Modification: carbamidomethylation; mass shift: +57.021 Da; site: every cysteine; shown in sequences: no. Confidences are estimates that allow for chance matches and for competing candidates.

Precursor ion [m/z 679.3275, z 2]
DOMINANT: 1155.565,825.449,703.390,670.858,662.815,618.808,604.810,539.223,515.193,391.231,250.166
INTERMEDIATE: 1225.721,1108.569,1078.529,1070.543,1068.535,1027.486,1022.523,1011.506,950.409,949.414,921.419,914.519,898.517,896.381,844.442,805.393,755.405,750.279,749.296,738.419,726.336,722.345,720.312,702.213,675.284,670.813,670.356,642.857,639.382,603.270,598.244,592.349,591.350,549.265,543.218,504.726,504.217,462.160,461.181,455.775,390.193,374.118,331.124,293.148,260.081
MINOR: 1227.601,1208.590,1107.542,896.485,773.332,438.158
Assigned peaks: [(391.231, "y3+ +PFK"), (591.350, "y5+ +TV"), (738.419, "y6+ +F"), (825.449, "y7+ +S"), (896.485, "y8+ +A"), (1011.506, "y9+ +D"), (1068.535, "y10+ +G"), (1155.565, "y11+ +S"), (462.160, "b5+"), (1208.590, "y12-H2O+"), (604.810, "y12-H2O++"), (515.193, "b6-H2O+"), (749.296, "b8-H2O+"), (949.414, "b10-H2O+"), (670.813, "precursor-NH3++"), (331.124, "internal ASGD")]
Hits:
1. MASGDASFTVPFK: 99%
Monoisotopic mass: 1356.6384 Da
Mass error: +1.5 ppm
Bond coverage: 8 of 12
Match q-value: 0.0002
Observed mass: 1356.640 Da

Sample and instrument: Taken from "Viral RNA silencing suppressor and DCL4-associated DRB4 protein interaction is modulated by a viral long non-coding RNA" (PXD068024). The specimen is from Nicotiana benthamiana. The study searches for host protein partners of the beet necrotic yellow vein virus silencing suppressor p14 in Nicotiana benthamiana leaves. Partners were captured by anti-Flag immunoprecipitation of transiently expressed Flag-p14 (against untagged p14) and by TurboID proximity labelling of TurboID-EYFP-p14 (against TurboID-EYFP), three biological replicates per construct, followed by LC-MS/MS. The sample: material: leaf; treatment: TurboID-EYFP-p14 (bait); extract: streptavidin enrichment of biotinylated proteins; dose: 200 µM biotin; time: 40 h post-infiltration plus 6 h biotin; method: timsTOF Pro 2, DDA. The digest was prepared with trypsin.